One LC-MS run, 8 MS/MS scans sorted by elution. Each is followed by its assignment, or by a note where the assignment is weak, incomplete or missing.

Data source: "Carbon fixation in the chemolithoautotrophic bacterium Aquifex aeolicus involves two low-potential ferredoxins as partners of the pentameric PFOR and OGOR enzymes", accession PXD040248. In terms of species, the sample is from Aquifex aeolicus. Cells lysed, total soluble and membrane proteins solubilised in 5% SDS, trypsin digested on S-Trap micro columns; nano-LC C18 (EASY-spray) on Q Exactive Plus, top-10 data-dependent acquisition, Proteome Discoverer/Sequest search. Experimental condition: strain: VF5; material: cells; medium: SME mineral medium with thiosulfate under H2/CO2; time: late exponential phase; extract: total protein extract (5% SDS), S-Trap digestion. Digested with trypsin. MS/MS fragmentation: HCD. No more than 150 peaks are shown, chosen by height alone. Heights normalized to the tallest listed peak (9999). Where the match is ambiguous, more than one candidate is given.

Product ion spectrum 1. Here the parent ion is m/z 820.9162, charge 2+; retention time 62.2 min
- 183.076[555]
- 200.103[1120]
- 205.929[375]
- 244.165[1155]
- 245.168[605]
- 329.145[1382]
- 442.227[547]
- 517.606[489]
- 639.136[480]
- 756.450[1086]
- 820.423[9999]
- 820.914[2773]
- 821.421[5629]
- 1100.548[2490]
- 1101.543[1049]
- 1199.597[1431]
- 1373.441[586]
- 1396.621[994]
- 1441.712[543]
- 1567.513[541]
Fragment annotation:
* 1100.548 = y9
* 1199.597 = y10
* 1441.712 = y12
* 200.103 = b2
* 329.145 = b3
* 442.227 = b4
* 183.076 = b2-NH3
* 820.914 = prec++
* 1101.543 = y9 iso1
Call: AQELVYASRPYSEK, fairly high
Share of listed intensity explained: 35%

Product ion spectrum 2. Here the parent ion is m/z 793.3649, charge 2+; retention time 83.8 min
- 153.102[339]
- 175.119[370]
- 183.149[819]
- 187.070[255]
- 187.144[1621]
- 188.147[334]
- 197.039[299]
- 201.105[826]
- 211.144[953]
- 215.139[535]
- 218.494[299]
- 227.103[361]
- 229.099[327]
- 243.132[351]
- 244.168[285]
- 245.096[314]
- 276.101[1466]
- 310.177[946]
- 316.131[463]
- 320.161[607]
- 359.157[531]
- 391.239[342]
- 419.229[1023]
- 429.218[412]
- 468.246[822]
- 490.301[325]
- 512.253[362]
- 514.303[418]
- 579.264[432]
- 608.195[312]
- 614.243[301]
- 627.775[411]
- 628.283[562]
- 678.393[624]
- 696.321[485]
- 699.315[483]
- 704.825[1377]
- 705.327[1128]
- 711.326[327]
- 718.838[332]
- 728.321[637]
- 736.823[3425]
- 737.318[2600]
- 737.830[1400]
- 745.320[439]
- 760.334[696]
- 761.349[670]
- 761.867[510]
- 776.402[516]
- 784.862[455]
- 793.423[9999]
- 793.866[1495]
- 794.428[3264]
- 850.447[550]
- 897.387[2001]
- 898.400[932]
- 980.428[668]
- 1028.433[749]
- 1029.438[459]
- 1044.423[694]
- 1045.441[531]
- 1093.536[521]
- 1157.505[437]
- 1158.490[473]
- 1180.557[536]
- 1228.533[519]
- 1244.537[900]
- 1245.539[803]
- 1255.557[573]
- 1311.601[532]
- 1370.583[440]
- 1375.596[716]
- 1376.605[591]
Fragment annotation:
* 310.177 = y2
* 468.246 = y4
* 711.326 = y6
* 897.387 = y8
* 1044.423 = y9
* 1157.505 = y10
* 579.264 = y10++
* 1244.537 = y11
* 1375.596 = y12
* 736.823 = y13++
* 211.144 = b2
* 429.218 = b4
* 980.428 = y9-CH4SO
* 704.825 = y13-CH4SO++
* 728.321 = y13-NH3++
* 1158.490 = b11-NH3
* 183.149 = a2
* 784.862 = prec-NH3++
* 316.131 = PMS internal
* 705.327 = y13-CH4SO++ iso1
* 1245.539 = y11 iso1
* 1376.605 = y12 iso1
Call: IPMSLM[Oxidation]GENEGTYK, high
Share of listed intensity explained: 31%

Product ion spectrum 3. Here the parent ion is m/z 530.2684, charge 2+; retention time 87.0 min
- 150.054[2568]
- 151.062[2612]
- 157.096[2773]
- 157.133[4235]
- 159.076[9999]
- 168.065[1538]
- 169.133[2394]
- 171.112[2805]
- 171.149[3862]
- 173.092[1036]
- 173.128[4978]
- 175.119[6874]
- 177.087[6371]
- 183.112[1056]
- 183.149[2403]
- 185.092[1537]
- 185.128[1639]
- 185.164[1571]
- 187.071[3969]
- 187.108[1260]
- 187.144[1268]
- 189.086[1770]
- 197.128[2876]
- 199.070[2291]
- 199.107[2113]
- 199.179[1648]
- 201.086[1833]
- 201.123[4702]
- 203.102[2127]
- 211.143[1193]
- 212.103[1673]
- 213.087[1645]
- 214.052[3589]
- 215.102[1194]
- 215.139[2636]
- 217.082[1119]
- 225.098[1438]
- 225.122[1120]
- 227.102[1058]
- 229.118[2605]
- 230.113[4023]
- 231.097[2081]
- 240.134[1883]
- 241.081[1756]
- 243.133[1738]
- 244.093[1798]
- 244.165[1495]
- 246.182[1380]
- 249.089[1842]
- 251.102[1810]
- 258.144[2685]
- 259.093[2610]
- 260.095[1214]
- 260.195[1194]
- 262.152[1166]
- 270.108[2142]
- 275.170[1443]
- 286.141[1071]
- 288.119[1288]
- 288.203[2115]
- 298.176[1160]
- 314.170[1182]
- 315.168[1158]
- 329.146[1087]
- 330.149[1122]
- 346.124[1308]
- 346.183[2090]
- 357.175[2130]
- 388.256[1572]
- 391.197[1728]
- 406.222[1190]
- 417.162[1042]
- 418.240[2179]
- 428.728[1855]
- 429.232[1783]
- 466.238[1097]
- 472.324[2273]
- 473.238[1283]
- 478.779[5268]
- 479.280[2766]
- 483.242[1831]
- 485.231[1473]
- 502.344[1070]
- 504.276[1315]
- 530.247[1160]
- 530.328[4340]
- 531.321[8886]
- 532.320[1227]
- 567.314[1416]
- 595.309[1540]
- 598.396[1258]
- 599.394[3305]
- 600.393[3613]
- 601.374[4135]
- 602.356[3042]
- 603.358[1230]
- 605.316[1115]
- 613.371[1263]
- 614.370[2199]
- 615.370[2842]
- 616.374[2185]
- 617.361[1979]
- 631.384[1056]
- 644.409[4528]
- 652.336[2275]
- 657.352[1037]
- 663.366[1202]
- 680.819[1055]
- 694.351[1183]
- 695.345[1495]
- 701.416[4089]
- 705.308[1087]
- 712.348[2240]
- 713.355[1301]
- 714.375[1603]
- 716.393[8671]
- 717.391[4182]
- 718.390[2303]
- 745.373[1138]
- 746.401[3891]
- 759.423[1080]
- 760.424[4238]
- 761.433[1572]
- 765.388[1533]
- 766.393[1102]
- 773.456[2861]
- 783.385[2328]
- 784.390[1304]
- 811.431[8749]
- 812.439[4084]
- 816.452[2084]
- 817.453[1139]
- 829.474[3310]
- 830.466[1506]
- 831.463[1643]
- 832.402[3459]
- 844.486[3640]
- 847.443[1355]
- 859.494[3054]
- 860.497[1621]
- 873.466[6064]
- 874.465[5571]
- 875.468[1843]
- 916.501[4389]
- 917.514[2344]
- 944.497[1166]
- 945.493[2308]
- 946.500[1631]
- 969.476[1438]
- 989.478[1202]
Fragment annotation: -
Call: unknown

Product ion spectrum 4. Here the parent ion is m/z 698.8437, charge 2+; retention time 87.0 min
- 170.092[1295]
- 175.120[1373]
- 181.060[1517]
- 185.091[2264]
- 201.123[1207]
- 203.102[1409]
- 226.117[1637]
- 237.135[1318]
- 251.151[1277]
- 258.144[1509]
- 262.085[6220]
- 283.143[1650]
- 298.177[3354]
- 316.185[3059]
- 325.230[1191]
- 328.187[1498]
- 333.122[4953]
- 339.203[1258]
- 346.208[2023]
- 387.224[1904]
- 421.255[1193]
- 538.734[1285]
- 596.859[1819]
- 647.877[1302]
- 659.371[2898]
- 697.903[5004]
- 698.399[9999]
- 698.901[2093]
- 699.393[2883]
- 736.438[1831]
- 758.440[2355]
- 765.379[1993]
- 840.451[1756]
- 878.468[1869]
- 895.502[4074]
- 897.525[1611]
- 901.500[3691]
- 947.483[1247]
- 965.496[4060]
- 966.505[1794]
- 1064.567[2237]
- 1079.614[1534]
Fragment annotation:
* 765.379 = y7
* 878.468 = y8
* 965.496 = y9
* 1064.567 = y10
* 262.085 = b2
* 333.122 = b3
* 316.185 = y3-NH3
* 901.500 = y9-CH4SO
* 947.483 = y9-H2O
* 258.144 = AVS internal
* 966.505 = y9 iso1
Call: NM[Oxidation]AVSLTM[Oxidation]SPSVK, fairly high
Share of listed intensity explained: 32%
Probably mixed in: TTLALHVIAEAQK [z=2] - b2 203.102, y3 346.208, b4 387.224, y6 659.371, b7 736.438, y7 758.440, y8 895.502, y10 1079.614

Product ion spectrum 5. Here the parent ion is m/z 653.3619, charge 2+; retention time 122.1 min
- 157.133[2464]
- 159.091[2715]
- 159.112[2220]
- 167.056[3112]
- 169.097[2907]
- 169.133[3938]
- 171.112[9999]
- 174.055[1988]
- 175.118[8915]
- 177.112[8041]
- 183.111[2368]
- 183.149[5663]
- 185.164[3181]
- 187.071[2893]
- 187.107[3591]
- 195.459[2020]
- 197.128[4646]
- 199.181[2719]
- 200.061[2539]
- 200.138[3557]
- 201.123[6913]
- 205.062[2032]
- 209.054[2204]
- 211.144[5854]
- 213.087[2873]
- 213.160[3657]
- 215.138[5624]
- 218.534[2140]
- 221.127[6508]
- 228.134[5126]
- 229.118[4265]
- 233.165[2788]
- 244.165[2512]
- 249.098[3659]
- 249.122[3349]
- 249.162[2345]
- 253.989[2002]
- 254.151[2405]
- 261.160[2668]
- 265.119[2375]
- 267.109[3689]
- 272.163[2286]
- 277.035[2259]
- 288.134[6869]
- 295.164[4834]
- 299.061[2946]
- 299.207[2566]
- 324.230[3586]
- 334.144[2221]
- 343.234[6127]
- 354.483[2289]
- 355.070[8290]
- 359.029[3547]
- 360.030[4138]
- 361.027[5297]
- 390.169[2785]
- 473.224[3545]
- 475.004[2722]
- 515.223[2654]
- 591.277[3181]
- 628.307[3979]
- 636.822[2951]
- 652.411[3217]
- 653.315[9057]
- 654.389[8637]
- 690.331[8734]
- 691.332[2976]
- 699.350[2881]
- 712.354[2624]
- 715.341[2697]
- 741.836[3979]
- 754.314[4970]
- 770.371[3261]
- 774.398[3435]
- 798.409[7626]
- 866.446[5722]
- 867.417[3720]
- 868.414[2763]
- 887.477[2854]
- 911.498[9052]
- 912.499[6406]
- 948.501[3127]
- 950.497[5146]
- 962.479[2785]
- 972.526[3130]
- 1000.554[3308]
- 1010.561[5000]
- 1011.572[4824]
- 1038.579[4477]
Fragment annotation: -
Call: unknown

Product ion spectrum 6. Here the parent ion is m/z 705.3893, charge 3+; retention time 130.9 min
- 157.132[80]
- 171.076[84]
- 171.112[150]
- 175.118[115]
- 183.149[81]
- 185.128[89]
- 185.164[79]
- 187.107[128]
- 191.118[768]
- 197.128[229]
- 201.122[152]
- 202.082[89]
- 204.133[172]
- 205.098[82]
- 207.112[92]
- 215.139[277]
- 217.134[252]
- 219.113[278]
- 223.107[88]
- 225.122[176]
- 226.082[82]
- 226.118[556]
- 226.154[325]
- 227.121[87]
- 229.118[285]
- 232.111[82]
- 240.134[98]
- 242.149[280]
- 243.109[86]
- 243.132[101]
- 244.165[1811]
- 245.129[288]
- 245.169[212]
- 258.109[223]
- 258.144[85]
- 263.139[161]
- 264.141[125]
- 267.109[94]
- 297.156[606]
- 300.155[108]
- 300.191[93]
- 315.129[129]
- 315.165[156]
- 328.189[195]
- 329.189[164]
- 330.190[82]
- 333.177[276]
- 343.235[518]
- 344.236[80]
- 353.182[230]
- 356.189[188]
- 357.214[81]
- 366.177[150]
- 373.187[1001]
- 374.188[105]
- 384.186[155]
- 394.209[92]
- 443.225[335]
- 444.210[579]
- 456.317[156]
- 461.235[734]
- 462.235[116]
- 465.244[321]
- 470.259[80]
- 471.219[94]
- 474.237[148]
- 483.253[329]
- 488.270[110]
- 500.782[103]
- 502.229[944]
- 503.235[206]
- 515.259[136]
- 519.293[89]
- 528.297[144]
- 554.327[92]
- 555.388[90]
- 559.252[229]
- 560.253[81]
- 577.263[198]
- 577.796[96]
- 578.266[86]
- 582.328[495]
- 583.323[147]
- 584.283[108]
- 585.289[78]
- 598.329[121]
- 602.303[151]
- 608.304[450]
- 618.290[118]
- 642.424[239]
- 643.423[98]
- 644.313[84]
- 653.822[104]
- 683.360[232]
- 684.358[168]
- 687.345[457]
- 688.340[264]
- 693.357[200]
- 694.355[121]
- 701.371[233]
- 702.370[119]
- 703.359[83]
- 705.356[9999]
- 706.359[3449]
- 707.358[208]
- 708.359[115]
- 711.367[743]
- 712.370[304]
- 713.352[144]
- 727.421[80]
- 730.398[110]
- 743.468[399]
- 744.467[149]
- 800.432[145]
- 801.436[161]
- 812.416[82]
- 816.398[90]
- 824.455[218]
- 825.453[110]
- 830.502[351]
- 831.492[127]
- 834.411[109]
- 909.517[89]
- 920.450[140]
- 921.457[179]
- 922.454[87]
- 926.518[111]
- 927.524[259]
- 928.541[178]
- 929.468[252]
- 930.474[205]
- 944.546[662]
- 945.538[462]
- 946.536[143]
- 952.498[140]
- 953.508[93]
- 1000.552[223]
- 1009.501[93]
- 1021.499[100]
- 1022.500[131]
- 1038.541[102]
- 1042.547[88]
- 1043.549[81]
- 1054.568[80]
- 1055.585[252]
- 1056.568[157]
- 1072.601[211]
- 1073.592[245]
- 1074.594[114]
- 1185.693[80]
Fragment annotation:
* 244.165 = y2
* 343.235 = y3
* 456.317 = y4
* 555.388 = y5
* 642.424 = y6
* 743.468 = y7
* 830.502 = y8
* 944.546 = y9
* 1072.601 = y10
* 1185.693 = y11
* 219.113 = b2
* 515.259 = b5
* 602.303 = b6
* 701.371 = b7
* 800.432 = b8
* 929.468 = b9
* 1042.547 = b10
* 226.154 = y2-H2O
* 926.518 = y9-H2O
* 927.524 = y9-NH3
* 1055.585 = y10-NH3
* 528.297 = y10-NH3++
* 584.283 = b6-H2O
* 683.360 = b7-H2O
* 191.118 = a2
* 240.134 = ASV-H2O internal
* 258.144 = ASV internal
* 297.156 = PQA internal
* 300.191 = SVI internal
* 328.189 = VVE internal
* 357.214 = ASVV internal
* 373.187 = FPQ internal
* 384.186 = PQAS internal
* 443.225 = LQNS internal
* 470.259 = VELQ internal
* 582.328 = PQASVV internal
* 245.169 = y2 iso1
* 344.236 = y3 iso1
* 374.188 = FPQ internal iso1
* 585.289 = b6-H2O iso1
* 643.423 = y6 iso1
* 684.358 = b7-H2O iso1
* 702.370 = b7 iso1
* 744.467 = y7 iso1
* 930.474 = b9 iso1
* 1043.549 = b10 iso1
Call: AFPQASVVELQNSTSVIVPK, high
Share of listed intensity explained: 28%

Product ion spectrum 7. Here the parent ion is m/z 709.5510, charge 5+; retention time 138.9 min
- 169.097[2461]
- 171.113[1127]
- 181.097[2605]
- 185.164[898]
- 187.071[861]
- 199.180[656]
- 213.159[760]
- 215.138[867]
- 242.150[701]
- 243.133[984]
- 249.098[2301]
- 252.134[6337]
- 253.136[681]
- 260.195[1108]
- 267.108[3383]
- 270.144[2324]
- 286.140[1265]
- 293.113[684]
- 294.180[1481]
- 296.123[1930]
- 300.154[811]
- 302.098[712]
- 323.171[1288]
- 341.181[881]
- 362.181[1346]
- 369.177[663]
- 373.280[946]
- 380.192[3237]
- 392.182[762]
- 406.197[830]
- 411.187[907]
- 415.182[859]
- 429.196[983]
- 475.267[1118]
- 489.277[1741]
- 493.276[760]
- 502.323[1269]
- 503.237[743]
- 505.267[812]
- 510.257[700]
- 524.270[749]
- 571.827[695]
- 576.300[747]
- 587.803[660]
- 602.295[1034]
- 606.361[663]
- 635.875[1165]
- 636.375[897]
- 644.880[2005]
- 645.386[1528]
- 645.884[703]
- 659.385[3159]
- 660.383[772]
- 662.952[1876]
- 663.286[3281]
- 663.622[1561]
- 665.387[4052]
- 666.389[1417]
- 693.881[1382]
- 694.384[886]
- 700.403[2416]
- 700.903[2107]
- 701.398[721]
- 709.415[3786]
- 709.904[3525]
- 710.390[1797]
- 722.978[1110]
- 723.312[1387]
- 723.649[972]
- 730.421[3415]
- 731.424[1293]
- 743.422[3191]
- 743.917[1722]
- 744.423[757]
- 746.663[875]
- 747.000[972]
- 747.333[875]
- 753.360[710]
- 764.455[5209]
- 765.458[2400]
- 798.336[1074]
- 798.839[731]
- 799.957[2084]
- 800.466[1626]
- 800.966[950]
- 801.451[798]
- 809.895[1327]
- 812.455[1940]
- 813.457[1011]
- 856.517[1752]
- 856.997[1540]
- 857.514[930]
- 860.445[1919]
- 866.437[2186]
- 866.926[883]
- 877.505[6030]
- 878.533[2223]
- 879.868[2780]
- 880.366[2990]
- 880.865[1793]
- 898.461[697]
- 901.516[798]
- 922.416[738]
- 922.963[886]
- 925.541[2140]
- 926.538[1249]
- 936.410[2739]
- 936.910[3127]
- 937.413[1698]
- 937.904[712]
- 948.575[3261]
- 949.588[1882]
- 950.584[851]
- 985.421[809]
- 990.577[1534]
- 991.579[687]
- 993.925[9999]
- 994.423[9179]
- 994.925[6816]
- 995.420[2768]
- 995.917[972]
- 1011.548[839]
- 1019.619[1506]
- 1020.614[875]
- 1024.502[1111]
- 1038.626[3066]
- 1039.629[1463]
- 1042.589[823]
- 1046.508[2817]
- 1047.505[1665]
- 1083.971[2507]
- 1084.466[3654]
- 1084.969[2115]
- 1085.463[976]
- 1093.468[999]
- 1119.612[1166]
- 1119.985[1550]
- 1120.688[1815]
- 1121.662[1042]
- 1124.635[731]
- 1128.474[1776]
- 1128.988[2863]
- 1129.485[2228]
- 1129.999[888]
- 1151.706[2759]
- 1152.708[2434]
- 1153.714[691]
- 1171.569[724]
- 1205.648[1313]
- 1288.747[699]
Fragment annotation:
* 260.195 = y2
* 373.280 = y3
* 502.323 = y4
* 665.387 = y5
* 764.455 = y6
* 948.575 = y8
* 1019.619 = y9
* 1288.747 = y12
* 644.880 = y12++
* 503.237 = b4
* 798.336 = b14++
* 879.868 = b15++
* 936.410 = b16++
* 993.925 = b17++
* 662.952 = b17+++
* 635.875 = y12-H2O++
* 663.286 = b12-H2O++
* 1083.971 = b19-H2O++
* 252.134 = PTA-H2O internal
* 270.144 = PTA internal
* 341.181 = TAPA internal
* 392.182 = DYI internal
* 406.197 = YEI internal
* 505.267 = LVYE internal
* 253.136 = PTA-H2O internal iso1
* 636.375 = y12-H2O++ iso1
* 645.386 = y12++ iso1
* 645.884 = y12++ iso2
* 666.389 = y5 iso1
* 765.458 = y6 iso1
* 798.839 = b14++ iso1
* 880.366 = b15++ iso1
* 880.865 = b15++ iso2
* 936.910 = b16++ iso1
* 937.413 = b16++ iso2
* 994.423 = b17++ iso1
* 994.925 = b17++ iso2
* 995.420 = b17++ iso3
* 1020.614 = y9 iso1
* 1084.466 = b19-H2O++ iso1
* 1084.969 = b19-H2O++ iso2
* 1085.463 = b19-H2O++ iso3
Call: IDHHVGGEFYGMHDYIDPTAPATAALVYEIIK, fairly high
Share of listed intensity explained: 39%
Probably mixed in: EGIELFAGLGSAVR [z=2] - b2 187.071, b3 300.154, b4 429.196, y5 489.277, y7 659.385, y8 730.421, y10 990.577, y11 1119.612

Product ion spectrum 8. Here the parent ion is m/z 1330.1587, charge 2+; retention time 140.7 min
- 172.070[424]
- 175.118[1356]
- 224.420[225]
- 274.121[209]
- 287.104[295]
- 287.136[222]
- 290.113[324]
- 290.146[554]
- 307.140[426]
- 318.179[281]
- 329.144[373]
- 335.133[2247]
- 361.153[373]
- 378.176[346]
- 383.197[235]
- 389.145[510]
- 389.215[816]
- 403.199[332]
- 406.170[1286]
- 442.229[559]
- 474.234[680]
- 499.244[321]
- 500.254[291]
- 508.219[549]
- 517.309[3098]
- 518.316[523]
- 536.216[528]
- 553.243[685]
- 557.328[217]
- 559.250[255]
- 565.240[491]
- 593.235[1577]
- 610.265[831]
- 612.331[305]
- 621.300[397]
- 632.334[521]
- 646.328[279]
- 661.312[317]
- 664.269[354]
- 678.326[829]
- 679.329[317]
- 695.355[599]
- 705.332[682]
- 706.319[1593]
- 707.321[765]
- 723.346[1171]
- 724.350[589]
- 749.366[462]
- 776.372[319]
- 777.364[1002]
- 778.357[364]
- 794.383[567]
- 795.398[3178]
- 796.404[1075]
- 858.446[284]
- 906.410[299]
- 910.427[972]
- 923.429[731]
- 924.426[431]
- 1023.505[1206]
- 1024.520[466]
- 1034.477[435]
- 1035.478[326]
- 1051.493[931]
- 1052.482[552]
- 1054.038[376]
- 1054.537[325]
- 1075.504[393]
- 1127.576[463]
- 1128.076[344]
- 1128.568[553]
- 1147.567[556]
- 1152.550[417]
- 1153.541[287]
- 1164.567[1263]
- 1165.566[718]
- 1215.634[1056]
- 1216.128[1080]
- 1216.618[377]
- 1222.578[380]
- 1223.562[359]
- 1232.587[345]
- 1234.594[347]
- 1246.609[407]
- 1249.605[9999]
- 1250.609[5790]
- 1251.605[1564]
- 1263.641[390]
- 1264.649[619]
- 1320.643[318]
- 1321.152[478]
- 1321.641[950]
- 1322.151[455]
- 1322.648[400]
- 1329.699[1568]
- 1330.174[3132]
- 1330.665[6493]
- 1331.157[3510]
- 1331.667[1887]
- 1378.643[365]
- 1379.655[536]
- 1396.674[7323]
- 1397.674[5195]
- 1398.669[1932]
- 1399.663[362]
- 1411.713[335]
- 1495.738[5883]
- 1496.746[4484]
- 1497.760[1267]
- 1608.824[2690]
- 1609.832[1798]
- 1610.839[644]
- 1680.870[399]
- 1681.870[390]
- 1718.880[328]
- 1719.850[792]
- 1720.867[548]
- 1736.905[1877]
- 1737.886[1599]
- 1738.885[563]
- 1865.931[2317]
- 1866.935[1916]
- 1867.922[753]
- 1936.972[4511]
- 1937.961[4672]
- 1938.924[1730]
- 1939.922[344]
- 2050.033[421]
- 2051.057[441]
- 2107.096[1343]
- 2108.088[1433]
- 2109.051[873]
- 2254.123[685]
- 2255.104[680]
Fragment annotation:
* 175.118 = y1
* 290.146 = y2
* 389.215 = y3
* 517.309 = y4
* 632.334 = y5
* 795.398 = y6
* 910.427 = y7
* 1023.505 = y8
* 1152.550 = y9
* 1249.605 = y10
* 1396.674 = y11
* 1495.738 = y12
* 1608.824 = y13
* 1736.905 = y14
* 1865.931 = y15
* 1936.972 = y16
* 2050.033 = y17
* 2107.096 = y18
* 1054.038 = y18++
* 2254.123 = y19
* 1127.576 = y19++
* 172.070 = b2
* 335.133 = b3
* 406.170 = b4
* 553.243 = b5
* 610.265 = b6
* 723.346 = b7
* 794.383 = b8
* 923.429 = b9
* 1051.493 = b10
* 1164.567 = b11
* 1263.641 = b12
* 1232.587 = y10-NH3
* 1378.643 = y11-H2O
* 1379.655 = y11-NH3
* 1718.880 = y14-H2O
* 1719.850 = y14-NH3
* 389.145 = b4-NH3
* 536.216 = b5-NH3
* 593.235 = b6-NH3
* 705.332 = b7-H2O
* 706.319 = b7-NH3
* 776.372 = b8-H2O
* 777.364 = b8-NH3
* 906.410 = b9-NH3
* 1034.477 = b10-NH3
* 1246.609 = b12-NH3
* 1234.594 = b22-NH3++
* 307.140 = a3
* 378.176 = a4
* 695.355 = a7
* 1321.641 = prec-NH3++
* 318.179 = FGI internal
* 329.144 = AEQ internal
* 442.229 = IAEQ internal
* 518.316 = y4 iso1
* 707.321 = b7-NH3 iso1
* 724.350 = b7 iso1
* 796.404 = y6 iso1
* 924.426 = b9 iso1
* 1035.478 = b10-NH3 iso1
* 1054.537 = y18++ iso1
* 1128.076 = y19++ iso1
* 1128.568 = y19++ iso2
* 1165.566 = b11 iso1
* 1250.609 = y10 iso1
* 1251.605 = y10 iso2
* 1322.151 = prec-NH3++ iso1
* 1322.648 = prec-NH3++ iso2
* 1397.674 = y11 iso1
* 1398.669 = y11 iso2
* 1399.663 = y11 iso3
* 1496.746 = y12 iso1
* 1497.760 = y12 iso2
* 1609.832 = y13 iso1
* 1610.839 = y13 iso2
* 1720.867 = y14-NH3 iso1
* 1866.935 = y15 iso1
* 1867.922 = y15 iso2
* 1937.961 = y16 iso1
* 2108.088 = y18 iso1
Call: GNYAFGIAEQIVFPEIDYDKVDR, high
Share of listed intensity explained: 74%